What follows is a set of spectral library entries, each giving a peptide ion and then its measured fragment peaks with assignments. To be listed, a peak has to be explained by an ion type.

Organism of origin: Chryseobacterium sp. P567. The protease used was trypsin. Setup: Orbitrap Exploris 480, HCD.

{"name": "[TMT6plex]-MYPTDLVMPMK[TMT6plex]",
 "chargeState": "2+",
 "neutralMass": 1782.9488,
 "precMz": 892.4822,
 "mz_values": [136.076,201.123,229.118,230.170,296.124,314.134,333.216,361.211,376.275,427.218,496.279,507.314,524.273,604.368,657.325,735.407,837.400,950.484,1049.556,1152.590,1180.595,1260.688,1261.689,1423.744],
 "intensity_values": [19,4,3,100,2,8,19,58,34,6,16,5,43,74,3,27,29,15,15,2,8,15,22,3],
 "label": ["immonium Y","int. DL-CO","int. DL","cleaved tag","int. PTD-H2O","int. PTD","a1","b1","y1","int. PTDL","a2","y2","b2","y3","int. PTDLVM","y4","b5","b6","b7","a8","b8","y9","y9 M+1","y10"]}
ID confidence: near certain, 99%

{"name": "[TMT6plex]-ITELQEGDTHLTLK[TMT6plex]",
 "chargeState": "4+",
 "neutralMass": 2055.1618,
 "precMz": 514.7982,
 "mz_values": [110.071,211.119,223.155,230.170,239.114,242.150,251.150,258.108,315.259,343.254,352.198,354.141,376.276,411.162,411.773,416.306,420.779,426.292,444.302,462.300,471.303,489.360,528.816,545.349,548.321,555.333,557.327,572.397,573.344,590.407,612.843,621.848,658.433,668.424,676.870,677.365,685.876,686.429,703.493,814.485,840.548,941.594],
 "intensity_values": [28,3,3,15,8,2,6,2,6,14,4,1,30,5,3,2,8,9,18,2,8,23,1,16,3,6,9,2,100,56,7,10,5,2,4,15,1,25,35,5,6,1],
 "label": ["immonium H","int. TH-CO","int. HL-CO","cleaved tag","int. TH","int. LQ","int. HL","int. QE","a1","b1","int. THL","int. DTH","y1","int. GDTH","y5-H2O++","a2","y5++","b2-H2O","b2","y6-H2O++","y6++","y2","y7++","a3","y8-H2O++","b3-H2O","y8++","y3-H2O","b3","y3","y9-H2O++","y9++","a4","b4-H2O","y10-H2O++","y10-NH3++","y10++","b4","y4","b5","y5","y6"]}
ID confidence: near certain, 99%